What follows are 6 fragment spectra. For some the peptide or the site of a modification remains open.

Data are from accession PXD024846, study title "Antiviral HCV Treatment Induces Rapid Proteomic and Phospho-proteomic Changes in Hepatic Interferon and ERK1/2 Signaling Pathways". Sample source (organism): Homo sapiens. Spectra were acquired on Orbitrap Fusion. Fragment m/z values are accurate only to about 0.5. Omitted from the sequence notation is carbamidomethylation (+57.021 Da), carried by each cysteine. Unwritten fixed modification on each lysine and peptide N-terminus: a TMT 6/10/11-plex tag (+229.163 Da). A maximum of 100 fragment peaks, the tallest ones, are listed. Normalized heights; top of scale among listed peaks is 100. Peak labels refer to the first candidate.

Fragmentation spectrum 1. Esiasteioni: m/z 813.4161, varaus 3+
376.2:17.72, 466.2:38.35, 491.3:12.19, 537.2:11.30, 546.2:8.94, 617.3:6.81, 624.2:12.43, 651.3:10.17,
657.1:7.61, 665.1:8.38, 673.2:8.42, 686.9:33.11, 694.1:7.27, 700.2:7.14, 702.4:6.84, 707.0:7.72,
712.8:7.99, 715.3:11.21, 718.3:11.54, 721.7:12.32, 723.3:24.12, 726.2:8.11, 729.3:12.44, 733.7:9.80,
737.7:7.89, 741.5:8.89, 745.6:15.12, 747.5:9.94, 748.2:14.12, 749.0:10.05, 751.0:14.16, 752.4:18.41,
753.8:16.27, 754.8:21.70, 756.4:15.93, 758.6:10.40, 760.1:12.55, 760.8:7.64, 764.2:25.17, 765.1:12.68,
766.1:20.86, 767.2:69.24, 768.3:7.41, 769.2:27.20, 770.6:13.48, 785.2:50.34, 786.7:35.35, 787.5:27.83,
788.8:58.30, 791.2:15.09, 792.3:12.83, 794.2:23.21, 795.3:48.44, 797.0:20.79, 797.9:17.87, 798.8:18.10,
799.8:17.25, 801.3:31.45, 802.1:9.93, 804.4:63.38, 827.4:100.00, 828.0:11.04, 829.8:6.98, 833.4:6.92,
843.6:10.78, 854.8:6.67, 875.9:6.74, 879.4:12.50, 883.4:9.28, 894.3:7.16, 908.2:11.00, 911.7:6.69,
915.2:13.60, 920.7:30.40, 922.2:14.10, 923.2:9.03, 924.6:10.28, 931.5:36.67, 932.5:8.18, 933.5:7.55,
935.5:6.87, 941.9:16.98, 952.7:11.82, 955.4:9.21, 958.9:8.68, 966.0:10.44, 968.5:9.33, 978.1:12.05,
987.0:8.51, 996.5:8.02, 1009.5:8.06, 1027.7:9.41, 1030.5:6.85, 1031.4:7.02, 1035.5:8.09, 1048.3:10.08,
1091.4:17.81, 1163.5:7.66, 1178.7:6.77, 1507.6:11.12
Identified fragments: nothing assigned
Leading candidate: not identified

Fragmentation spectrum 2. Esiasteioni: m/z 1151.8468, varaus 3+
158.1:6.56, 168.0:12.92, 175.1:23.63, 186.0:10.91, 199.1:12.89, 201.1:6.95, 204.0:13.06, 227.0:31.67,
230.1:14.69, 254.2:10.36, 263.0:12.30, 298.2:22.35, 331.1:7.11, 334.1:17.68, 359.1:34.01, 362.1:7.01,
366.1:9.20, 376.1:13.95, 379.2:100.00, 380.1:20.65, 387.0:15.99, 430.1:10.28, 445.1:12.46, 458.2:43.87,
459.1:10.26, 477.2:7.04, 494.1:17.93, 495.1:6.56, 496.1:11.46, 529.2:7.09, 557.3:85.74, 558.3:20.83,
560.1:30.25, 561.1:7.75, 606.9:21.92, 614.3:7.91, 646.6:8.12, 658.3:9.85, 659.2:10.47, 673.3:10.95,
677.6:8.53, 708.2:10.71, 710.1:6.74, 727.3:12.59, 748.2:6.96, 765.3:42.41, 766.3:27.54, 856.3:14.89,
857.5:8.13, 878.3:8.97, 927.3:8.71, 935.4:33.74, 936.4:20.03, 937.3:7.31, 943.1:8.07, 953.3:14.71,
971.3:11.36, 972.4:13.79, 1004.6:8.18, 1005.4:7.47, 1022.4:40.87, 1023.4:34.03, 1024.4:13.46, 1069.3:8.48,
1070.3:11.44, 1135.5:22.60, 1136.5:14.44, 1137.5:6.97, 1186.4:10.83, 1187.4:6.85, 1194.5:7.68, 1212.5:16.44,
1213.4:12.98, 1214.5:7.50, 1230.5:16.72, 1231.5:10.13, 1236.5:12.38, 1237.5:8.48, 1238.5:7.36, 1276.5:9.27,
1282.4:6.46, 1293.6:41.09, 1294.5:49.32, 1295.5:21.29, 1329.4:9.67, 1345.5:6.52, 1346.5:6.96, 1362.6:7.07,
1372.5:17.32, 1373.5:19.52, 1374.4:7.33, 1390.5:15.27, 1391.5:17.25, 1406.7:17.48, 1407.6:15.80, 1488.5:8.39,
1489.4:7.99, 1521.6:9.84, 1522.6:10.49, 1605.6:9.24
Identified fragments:
379.2: y3
557.3: b3
458.2: b2
765.3: y7
1293.6: y13
1022.4: y10
359.1: b1
935.4: y9
175.1: y1
1135.5: y11
558.3: b3 iso1
380.1: y3 iso1
1373.5: b24²⁺
494.1: y4
1406.7: y14
1230.5: b10-H3PO4
1407.6: y14 iso1
1390.5: b11-H3PO4
856.3: b6-H3PO4
1136.5: y11 iso1
727.3: b5-H3PO4
1236.5: y12
971.3: b7-H3PO4
708.2: y6
1522.6: y15 iso1
430.1: a2
459.1: b2 iso1
1231.5: b10-H3PO4 iso1
658.3: b4
1521.6: y15
1276.5: y13-NH3
878.3: y8
1069.3: b7
1237.5: y12 iso1
1488.5: b11
857.5: b6-H3PO4 iso1
1489.4: b11 iso1
331.1: a1
529.2: a3
477.2: y4-NH3
362.1: y3-NH3
748.2: y7-NH3
158.1: y1-NH3
495.1: y4 iso1
1345.5: b23²⁺
Leading candidate: EVVTS[Phospho]EDGSDCPEAM[Oxidation]DLGTLSGIGTLDGFR - 75% / EVVT[Phospho]SEDGSDCPEAM[Oxidation]DLGTLSGIGTLDGFR - 10% / EVVTSEDGS[Phospho]DCPEAM[Oxidation]DLGTLSGIGTLDGFR - 10%
The site of the modification is ambiguous.

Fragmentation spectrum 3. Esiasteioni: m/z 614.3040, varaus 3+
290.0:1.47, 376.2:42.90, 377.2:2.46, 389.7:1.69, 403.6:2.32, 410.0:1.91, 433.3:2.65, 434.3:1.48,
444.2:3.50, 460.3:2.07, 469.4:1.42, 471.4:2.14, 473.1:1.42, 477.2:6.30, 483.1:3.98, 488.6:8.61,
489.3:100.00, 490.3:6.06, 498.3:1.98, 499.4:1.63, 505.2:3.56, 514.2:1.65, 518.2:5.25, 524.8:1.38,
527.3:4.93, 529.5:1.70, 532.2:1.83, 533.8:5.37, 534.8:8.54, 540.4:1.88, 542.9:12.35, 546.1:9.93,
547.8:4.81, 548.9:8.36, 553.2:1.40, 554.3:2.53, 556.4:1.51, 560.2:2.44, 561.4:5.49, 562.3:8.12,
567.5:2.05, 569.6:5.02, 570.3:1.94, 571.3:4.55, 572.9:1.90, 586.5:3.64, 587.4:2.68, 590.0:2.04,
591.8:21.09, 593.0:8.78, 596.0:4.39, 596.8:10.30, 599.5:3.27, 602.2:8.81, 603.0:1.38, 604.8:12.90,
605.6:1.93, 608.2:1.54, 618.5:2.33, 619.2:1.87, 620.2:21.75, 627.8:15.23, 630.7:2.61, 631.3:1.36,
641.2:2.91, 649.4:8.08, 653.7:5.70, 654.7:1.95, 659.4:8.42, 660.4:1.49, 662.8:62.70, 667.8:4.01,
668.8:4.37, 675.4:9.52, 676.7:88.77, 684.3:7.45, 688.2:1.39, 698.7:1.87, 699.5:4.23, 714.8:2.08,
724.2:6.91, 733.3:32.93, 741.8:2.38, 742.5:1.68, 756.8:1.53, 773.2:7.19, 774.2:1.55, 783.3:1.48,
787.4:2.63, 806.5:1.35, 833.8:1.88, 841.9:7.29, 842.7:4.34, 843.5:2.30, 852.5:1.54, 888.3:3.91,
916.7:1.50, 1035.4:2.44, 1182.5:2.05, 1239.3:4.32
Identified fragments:
489.3: y2
676.7: b10²⁺
376.2: y1
733.3: b11²⁺
620.2: b9²⁺
591.8: b8²⁺
627.8: b10-H3PO4²⁺
542.9: b8-H3PO4²⁺
675.4: b5-H3PO4
602.2: y3
534.8: y7²⁺
659.4: y4
773.2: b5
477.2: y6²⁺
490.3: y2 iso1
518.2: b7²⁺
527.3: a3
571.3: b9-H3PO4²⁺
1239.3: b9
888.3: b6
377.2: y1 iso1
1035.4: b7
1182.5: b8
774.2: b5 iso1
660.4: y4 iso1
Leading candidate: ASS[Phospho]FADM[Oxidation]M[Oxidation]GILK - 50% / AS[Phospho]SFADM[Oxidation]M[Oxidation]GILK - 45%
The site of the modification is ambiguous.

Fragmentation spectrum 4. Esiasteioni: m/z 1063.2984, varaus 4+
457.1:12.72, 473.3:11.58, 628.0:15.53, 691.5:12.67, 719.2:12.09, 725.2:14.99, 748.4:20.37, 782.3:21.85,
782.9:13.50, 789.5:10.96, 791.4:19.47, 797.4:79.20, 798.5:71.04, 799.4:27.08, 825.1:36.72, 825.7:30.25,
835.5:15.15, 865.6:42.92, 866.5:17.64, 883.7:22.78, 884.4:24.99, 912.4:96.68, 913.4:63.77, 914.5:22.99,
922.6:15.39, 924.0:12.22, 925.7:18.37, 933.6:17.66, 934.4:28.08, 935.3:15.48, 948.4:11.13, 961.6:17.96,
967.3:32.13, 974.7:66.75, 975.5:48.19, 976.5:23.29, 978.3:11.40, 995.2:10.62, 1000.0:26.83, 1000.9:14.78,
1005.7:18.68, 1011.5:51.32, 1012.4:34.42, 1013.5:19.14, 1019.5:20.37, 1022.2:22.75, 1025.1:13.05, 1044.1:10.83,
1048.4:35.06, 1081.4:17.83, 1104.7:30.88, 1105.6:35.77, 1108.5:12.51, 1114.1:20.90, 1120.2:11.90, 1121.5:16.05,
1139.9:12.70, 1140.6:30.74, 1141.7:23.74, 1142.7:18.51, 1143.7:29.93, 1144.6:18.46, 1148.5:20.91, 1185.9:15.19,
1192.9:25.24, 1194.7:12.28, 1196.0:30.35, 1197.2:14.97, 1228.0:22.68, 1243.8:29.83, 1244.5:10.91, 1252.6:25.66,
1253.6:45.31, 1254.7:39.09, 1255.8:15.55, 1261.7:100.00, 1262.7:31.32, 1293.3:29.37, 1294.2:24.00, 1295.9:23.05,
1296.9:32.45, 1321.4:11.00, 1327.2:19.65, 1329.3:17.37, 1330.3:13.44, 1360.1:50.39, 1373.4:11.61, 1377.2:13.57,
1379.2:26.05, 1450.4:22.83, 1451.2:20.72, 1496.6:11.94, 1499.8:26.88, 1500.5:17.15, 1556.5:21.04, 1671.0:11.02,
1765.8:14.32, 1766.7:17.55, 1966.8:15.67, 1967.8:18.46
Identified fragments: nothing assigned
Leading candidate: no peptide assigned

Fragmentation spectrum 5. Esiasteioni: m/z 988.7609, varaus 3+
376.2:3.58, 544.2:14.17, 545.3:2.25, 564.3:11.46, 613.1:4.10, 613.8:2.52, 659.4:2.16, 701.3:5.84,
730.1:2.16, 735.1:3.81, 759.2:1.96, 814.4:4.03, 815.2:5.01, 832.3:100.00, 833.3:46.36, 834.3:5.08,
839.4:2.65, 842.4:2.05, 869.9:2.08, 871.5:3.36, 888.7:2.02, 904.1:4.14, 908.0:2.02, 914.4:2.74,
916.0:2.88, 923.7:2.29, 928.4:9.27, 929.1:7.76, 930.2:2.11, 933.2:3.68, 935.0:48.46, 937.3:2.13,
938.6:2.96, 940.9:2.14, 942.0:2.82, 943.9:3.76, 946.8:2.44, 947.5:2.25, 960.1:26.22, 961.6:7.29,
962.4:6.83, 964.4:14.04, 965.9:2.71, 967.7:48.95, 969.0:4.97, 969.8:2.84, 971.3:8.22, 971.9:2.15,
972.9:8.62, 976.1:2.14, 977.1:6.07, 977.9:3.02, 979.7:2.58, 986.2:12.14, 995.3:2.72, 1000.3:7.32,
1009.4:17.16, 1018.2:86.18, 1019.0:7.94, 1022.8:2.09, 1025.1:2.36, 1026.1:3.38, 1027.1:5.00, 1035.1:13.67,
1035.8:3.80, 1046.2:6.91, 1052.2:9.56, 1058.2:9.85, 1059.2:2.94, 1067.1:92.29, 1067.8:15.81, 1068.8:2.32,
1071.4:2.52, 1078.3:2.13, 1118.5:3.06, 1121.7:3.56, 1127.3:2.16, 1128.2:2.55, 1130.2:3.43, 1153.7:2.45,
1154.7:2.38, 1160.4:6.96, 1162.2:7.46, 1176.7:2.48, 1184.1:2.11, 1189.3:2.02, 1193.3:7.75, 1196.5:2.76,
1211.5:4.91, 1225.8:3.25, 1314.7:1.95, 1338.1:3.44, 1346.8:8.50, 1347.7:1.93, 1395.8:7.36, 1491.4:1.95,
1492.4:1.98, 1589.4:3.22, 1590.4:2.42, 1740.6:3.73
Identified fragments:
832.3: y7
1067.1: b16²⁺
1018.2: b16-H3PO4²⁺
833.3: y7 iso1
1009.4: b15²⁺
544.2: b3
564.3: b9-H3PO4²⁺
1058.2: b16-H2O²⁺
928.4: y15²⁺
1346.8: b22-H3PO4²⁺
1162.2: y20-H3PO4²⁺
1395.8: b22²⁺
904.1: b14-H3PO4²⁺
1338.1: b21²⁺
839.4: b13-H3PO4²⁺
947.5: y8
545.3: b3 iso1
759.2: b12-H3PO4²⁺
Leading candidate: AQDSVGRS[Phospho]DNEM[Oxidation]CELDPGQFIDR - 90% / AQDS[Phospho]VGRSDNEM[Oxidation]CELDPGQFIDR - 5%
The site of the modification is ambiguous.
Formula: C114[13C]4H188N34[15N]O48PS2; Precursor error: -0.7 ppm

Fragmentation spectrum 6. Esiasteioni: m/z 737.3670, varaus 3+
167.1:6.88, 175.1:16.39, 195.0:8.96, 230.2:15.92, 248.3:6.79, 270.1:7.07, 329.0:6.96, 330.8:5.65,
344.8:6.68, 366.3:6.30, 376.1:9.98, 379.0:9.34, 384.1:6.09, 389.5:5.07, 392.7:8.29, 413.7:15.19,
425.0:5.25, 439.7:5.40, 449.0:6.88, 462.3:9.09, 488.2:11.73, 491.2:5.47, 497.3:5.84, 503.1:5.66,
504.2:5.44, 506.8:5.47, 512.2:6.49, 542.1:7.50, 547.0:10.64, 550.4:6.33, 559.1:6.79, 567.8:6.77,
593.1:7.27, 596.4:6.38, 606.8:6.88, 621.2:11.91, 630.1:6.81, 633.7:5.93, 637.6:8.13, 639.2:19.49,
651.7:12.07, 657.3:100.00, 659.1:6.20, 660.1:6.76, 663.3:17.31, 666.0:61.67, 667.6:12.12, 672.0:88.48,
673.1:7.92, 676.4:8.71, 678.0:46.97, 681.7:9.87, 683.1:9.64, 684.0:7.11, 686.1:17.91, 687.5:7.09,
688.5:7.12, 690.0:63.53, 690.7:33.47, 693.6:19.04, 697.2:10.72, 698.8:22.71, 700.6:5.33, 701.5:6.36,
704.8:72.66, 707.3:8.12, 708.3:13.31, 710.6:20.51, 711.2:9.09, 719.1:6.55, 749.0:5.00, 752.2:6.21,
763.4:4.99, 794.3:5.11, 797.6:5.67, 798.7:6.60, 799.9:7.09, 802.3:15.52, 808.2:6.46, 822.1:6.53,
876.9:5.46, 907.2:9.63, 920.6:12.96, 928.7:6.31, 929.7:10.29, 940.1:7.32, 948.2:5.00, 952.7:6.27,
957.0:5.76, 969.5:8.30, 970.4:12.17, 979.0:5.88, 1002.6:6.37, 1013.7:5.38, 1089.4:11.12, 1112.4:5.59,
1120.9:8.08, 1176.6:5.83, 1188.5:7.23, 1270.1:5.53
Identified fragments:
704.8: p-H3PO4³⁺
678.0: y12²⁺
639.2: b7-H2O²⁺
175.1: y1
802.3: y7
488.2: y4
1089.4: y10
697.2: y6-H2O
969.5: b14-H3PO4²⁺
392.7: y7-H2O²⁺
1188.5: y11
688.5: b2
1002.6: y9
384.1: y3-NH3
Leading candidate: KTS[Phospho]S[Phospho]VSSISQVSPER - 80% / KTS[Phospho]SVS[Phospho]SISQVSPER - 5%
The site of the modification is ambiguous.